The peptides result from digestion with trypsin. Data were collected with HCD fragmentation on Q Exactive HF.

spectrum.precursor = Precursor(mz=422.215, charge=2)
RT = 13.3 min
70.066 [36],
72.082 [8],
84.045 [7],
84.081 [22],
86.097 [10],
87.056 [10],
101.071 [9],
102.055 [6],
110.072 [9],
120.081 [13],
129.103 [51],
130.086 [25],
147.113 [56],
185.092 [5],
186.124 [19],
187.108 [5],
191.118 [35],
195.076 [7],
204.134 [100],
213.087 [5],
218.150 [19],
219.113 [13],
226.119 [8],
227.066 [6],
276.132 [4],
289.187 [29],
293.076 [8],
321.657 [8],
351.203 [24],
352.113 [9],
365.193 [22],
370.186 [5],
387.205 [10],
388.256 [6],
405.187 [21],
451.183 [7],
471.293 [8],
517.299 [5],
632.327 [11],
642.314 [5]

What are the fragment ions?
147.113 is y1 +K; 218.150 is y2 +A; 289.187 is y3 +A; 388.256 is y4 +V; 517.299 is y5 +E; 632.327 is y6 +D; 365.193 is y7++ +P; 129.103 is y1-H2O; 130.086 is y1-NH3; 195.076 is b2-NH3; 87.056 is a1; 70.066 is imm(P); 72.082 is imm(V); 84.045 is imm(E-H2O); 84.081 is imm(K-NH3); 102.055 is imm(E)

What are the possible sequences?
1. NPDEVAAK, probability 0.99

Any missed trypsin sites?
Zero missed sites.

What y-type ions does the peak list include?
y1, y2, y3, y4, y5, y6 and y7.